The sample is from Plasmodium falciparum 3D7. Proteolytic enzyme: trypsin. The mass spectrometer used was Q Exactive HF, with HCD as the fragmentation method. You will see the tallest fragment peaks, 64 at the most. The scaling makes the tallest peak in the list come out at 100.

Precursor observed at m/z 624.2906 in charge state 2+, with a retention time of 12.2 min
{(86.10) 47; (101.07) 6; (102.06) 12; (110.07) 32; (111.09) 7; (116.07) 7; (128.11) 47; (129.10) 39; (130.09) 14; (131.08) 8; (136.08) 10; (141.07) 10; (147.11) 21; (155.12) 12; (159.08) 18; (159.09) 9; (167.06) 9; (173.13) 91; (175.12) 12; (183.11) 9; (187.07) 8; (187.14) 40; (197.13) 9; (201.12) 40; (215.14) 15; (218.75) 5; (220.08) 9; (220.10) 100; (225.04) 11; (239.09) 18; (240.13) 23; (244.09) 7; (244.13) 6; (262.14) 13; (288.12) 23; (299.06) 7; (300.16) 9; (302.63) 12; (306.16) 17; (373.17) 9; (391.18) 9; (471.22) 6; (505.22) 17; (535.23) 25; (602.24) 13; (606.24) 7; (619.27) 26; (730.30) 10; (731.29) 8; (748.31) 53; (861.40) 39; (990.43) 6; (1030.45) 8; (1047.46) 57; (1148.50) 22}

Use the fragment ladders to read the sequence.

Precursor (2+) at m/z 624.2906: neutral mass 1246.567 Da.

Beginning at water plus a proton (19.018), read the y ions from the C-terminus:
y1 147.11: +128.09 = K
y2 262.14: +115.03 = D
y3 391.18: +129.04 = E
y4 505.22: +114.04 = N
y5 619.27: +114.05 = N
y6 748.31: +129.04 = E
y7 861.40: +113.09 = L/I
y8 990.43: +129.03 = E
y9 1047.46: +57.03 = G
y10 1148.50: +101.04 = T
The last y ion falls 99.07 short of MH+, which corresponds to V

The matched peptide is VTGEIENNEDK, calculated mass 1246.568 Da. The mass differences alone cannot distinguish L from I.

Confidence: near certain, 99%
What each peak is:
mz,ion
86.10,imm(L/I)
102.06,imm(E)
129.10,y1-H2O
130.09,y1-NH3
131.08,int(TG-CO)
141.07,int(TG-H2O)
147.11,y1
159.08,int(TG)
173.13,a2
183.11,b2-H2O
187.07,int(GE)
201.12,b2
240.13,b3-H2O
244.09,int(EN)
244.13,y2-H2O
262.14,y2
288.12,int(TGE)
300.16,int(GEI)
373.17,y3-H2O
391.18,y3
471.22,int(IENN)
505.22,y4
602.24,y5-NH3
619.27,y5
730.30,y6-H2O
731.29,y6-NH3
748.31,y6
861.40,y7
990.43,y8
1047.46,y9
1148.50,y10